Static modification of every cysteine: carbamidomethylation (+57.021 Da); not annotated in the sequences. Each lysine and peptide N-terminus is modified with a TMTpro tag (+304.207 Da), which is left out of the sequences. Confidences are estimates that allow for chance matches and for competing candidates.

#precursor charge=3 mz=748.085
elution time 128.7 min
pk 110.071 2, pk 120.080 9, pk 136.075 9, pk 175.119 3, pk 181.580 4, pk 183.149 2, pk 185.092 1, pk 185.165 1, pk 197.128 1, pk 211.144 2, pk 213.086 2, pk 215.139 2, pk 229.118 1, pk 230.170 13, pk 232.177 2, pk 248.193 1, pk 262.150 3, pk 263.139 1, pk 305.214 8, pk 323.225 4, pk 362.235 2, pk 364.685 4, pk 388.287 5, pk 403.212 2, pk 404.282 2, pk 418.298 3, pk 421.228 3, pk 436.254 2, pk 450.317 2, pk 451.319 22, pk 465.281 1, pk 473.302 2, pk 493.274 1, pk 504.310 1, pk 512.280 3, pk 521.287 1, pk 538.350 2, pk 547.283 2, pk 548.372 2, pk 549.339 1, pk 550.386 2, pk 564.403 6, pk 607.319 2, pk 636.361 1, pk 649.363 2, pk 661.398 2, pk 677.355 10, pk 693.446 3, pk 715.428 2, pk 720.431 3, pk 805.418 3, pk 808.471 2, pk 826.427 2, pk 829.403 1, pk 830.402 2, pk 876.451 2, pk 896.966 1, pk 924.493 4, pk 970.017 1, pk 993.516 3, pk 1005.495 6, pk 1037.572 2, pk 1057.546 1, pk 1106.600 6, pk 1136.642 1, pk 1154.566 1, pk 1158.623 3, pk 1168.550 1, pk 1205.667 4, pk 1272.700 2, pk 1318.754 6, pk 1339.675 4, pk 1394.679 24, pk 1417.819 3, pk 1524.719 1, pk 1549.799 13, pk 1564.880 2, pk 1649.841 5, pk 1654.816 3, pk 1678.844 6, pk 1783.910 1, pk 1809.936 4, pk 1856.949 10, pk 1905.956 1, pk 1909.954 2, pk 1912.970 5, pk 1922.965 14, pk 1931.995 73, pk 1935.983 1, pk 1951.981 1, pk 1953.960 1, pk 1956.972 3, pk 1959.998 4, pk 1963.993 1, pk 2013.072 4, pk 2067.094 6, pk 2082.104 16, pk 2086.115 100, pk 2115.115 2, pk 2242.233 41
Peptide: GMGGAFVLVLYDEIK with a sodium ion in place of a proton (+21.982 Da) (unlocalised)
Reliability: probable
Ion assignments: imm(F) at 120.08 | imm(Y) at 136.08 | intact tag at 305.21 | b1 at 362.24 | y1 at 451.32 | a2 at 465.28 | b2 at 493.27 | y2 at 564.40 | b4 at 607.32 | y3 at 693.45 | b7 at 924.49 | y5 at 993.52 | b8 at 1037.57 | y6 at 1106.60 | b9 at 1136.64 | y7 at 1205.67 | y8 at 1318.75 | y9 at 1417.82 | b12 at 1549.80 | y10 at 1564.88 | b13 at 1678.84 | precursor at 2242.23

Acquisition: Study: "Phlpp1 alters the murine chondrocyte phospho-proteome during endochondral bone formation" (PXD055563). Organism: Mus musculus. Conditions of this sample: material: chondrocytes; extract: total protein (unenriched); fraction: 03. Protease for the digest: trypsin. These spectra were measured on Orbitrap Fusion Lumos.